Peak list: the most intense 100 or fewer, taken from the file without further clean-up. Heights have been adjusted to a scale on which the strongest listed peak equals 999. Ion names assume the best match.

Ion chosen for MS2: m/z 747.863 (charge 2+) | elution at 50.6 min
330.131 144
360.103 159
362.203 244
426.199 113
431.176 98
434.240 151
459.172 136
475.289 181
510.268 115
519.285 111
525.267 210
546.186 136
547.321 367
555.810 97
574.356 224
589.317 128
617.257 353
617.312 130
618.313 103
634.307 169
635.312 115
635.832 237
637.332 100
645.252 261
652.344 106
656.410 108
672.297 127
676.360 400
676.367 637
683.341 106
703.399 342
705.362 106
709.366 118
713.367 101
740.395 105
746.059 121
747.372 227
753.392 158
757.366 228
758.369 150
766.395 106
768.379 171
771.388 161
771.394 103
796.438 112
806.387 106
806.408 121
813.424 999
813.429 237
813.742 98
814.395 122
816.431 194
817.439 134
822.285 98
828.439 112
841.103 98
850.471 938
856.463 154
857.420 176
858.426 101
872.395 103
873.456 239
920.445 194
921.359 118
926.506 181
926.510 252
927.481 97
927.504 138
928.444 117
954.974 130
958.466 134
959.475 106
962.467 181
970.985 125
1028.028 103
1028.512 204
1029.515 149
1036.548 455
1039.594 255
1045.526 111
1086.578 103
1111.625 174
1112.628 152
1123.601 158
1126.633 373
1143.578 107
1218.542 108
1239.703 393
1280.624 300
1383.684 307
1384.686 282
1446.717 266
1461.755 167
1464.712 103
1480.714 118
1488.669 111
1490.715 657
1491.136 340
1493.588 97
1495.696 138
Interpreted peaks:
  330.131 b3
  362.203 y3
  431.176 a4
  459.172 b4
  475.289 y4
  510.268 y8-NH3++
  574.356 y5
  617.257 a5
  645.252 b5
  703.399 y6
  850.471 y7
  921.359 b7
  1036.548 y8
  1280.624 y10
Best candidate: VDDEWFEVITNK - very high, 99%
Elemental formula: C68H99N15O23
Monoisotopic mass: 1493.7038 Da
Explained intensity: 20%
Backbone bonds with an ion: 8 of 11
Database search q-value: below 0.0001

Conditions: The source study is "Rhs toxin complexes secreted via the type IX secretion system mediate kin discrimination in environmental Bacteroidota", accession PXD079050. organism=Chryseobacterium nematophagum. Sample details: material: culture supernatant (secreted proteins); time: overnight culture; extract: TCA precipitation. Peptides were produced with trypsin as the protease. Analysis was carried out on timsTOF HT.